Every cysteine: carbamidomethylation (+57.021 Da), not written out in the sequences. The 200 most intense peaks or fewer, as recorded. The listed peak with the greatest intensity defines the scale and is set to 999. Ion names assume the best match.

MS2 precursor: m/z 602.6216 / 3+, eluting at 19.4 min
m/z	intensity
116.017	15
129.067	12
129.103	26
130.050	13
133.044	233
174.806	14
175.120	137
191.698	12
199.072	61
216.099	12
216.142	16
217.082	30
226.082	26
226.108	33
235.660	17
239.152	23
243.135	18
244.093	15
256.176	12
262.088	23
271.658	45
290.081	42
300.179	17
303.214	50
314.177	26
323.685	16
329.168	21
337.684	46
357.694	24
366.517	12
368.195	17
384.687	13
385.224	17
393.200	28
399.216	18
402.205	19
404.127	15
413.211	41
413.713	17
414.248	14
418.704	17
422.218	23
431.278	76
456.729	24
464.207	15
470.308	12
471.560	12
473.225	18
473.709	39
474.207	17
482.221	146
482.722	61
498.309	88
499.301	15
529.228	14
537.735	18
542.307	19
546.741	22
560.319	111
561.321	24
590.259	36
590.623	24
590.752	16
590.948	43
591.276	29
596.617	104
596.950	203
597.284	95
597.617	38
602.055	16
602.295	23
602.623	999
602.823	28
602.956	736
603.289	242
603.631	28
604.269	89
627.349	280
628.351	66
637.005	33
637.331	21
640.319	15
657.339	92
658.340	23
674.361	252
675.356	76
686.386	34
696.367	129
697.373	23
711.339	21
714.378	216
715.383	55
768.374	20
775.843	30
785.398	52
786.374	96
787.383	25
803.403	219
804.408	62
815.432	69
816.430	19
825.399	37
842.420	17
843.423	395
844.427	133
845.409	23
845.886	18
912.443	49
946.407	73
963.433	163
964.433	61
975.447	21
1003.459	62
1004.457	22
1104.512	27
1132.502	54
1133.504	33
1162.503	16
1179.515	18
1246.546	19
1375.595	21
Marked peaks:
175.12,y1
303.21,y2
431.28,y3
216.14,y3²⁺
560.32,y4
674.36,y5
337.68,y5²⁺
803.40,y6
402.21,y6²⁺
963.43,y7
482.22,y7²⁺
546.74,y8²⁺
1179.52,y9
590.26,y9²⁺
775.84,y12²⁺
256.18,b2
385.22,b3
498.31,b4
627.35,b5
314.18,b5²⁺
714.38,b6
357.69,b6²⁺
843.42,b7
422.22,b7²⁺
1003.46,b8
1132.50,b9
1246.55,b10
1375.60,b11
414.25,y3-NH3
542.31,y4-H2O
271.66,y4-H2O²⁺
657.34,y5-NH3
329.17,y5-NH3²⁺
785.40,y6-H2O
786.37,y6-NH3
393.20,y6-H2O²⁺
946.41,y7-NH3
473.23,y7-H2O²⁺
473.71,y7-NH3²⁺
537.74,y8-H2O²⁺
1162.50,y9-NH3
239.15,b2-NH3
368.20,b3-NH3
696.37,b6-H2O
413.21,b7-H2O²⁺
470.31,a4
686.39,a6
815.43,a7
1104.51,a9
596.62,p-H2O³⁺
596.95,p-NH3³⁺
602.62,p³⁺
199.07,int(ES-H2O)
216.10,int(EN-CO)
217.08,int(ES)
226.08,int(EN-H2O)
243.14,int(EL)
244.09,int(EN)
262.09,int(EC-CO)
290.08,int(EC)
404.13,int(CEN)
133.04,C(cam) immonium
413.71,b7-H2O²⁺ iso1
474.21,y7-NH3²⁺ iso1
482.72,y7²⁺ iso1
561.32,y4 iso1
597.28,p-NH3³⁺ iso1
597.62,p-NH3³⁺ iso2
602.96,p³⁺ iso1
603.29,p³⁺ iso2
628.35,b5 iso1
658.34,y5-NH3 iso1
697.37,b6-H2O iso1
715.38,b6 iso1
787.38,y6-NH3 iso1
804.41,y6 iso1
816.43,a7 iso1
844.43,b7 iso1
964.43,y7 iso1
1004.46,b8 iso1
1133.50,b9 iso1
Candidates, best first:
* VRELESECENEQKR (high, 99%)
Monoisotopic mass: 1804.8374 Da
Share of listed intensity explained: 88%
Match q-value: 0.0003
Residues the ladder does not order: V1-R2

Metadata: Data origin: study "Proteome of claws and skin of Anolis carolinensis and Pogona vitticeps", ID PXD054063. Species listed for the study: Anolis carolinensis and Pogona vitticeps. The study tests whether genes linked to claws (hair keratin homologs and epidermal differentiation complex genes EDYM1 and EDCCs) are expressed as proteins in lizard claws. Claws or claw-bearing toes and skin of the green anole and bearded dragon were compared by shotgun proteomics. Experimental condition: material: back skin. The proteins had been digested by trypsin. MS2 spectra: HCD, acquired on Orbitrap Exploris 480.